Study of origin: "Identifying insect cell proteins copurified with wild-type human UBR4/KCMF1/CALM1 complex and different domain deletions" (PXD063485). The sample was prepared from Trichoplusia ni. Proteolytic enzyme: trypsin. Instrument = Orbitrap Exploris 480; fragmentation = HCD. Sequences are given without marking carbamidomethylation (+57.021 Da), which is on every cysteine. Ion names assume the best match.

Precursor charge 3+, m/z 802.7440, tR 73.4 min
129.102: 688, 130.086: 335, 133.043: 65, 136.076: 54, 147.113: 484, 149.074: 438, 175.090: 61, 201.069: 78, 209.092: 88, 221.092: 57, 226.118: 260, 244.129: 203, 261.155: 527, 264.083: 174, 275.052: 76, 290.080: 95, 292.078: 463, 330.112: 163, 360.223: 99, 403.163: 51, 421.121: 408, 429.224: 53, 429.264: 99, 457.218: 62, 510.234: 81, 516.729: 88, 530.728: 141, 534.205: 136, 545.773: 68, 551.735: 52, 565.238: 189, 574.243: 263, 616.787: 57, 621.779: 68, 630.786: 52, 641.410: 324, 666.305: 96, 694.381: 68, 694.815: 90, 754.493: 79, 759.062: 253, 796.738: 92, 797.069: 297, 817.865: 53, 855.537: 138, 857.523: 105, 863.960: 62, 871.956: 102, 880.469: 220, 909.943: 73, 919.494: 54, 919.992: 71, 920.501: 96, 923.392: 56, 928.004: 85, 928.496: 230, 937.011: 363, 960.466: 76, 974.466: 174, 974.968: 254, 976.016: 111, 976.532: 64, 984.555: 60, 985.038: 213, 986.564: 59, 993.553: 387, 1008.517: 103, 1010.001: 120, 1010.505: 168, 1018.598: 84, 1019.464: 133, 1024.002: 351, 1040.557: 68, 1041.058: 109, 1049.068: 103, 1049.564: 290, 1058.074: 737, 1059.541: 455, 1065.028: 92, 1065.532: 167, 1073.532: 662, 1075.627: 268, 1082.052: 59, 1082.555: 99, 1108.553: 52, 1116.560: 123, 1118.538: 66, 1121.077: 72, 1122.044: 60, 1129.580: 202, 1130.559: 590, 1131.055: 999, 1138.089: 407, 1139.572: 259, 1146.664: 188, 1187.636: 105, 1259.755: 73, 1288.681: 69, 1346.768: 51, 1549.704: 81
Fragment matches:
| m/z | ion |
|---|---|
| 1131.055 | b19²⁺ 13C |
| 1058.074 | y18²⁺ |
| 129.102 | y1-H2O |
| 1073.532 | b18²⁺ |
| 1130.559 | b19²⁺ |
| 261.155 | y2 |
| 147.113 | y1 |
| 292.078 | b2 |
| 421.121 | b3 |
| 1138.089 | y19²⁺ |
| 993.553 | y17²⁺ |
| 937.011 | y16²⁺ |
| 1024.002 | b17²⁺ |
| 130.086 | y1-NH3 |
| 797.069 | precursor-NH3³⁺ |
| 1049.564 | y18-NH3²⁺ |
| 974.968 | b16²⁺ 13C |
| 759.062 | y19³⁺ |
| 928.496 | y16-NH3²⁺ |
| 880.469 | y15²⁺ |
| 985.038 | y17-NH3²⁺ |
| 244.129 | y2-NH3 |
| 1129.580 | y19-NH3²⁺ |
| 264.083 | a2 |
| 974.466 | b16²⁺ |
| 1065.532 | b18-NH3²⁺ 13C |
| 534.205 | b4 |
| 1019.464 | b8 |
| 1187.636 | y10 |
| 857.523 | y7 |
| 1049.068 | y18-H2O²⁺ |
| 871.956 | y15-NH3²⁺ |
| 429.264 | y7²⁺ |
| 360.223 | y3 |
| 290.080 | internal-CE |
| 796.738 | precursor-H2O³⁺ |
| 1065.028 | b18-NH3²⁺ |
| 928.004 | y16-H2O²⁺ |
| 1549.704 | b13 |
| 510.234 | b8²⁺ |
| 909.943 | b15²⁺ |
| 1288.681 | y11 |
| 694.381 | y12²⁺ |
| 1118.538 | b9 |
| 133.043 | immonium C(cam) |
| 984.555 | y17-H2O²⁺ |
| 1122.044 | b19-NH3²⁺ |
| 986.564 | y8 |
| 403.163 | internal-CEI |
ID: MCEIITRDVTNSELREVVNK
Certainty: very high
PTMs: only the fixed ones
Molecular formula: C99H172N30O35S2
Mass error: +2.4 ppm
Explained intensity: 66%
Bond coverage: 15 of 19
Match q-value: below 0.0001
Protein match: Small ribosomal subunit protein eS1 (LOC113498677, A0A7E5W2S7)
Location: 171-190
Residues whose order the peaks leave open: T6-D8, N11-S12, L14-R15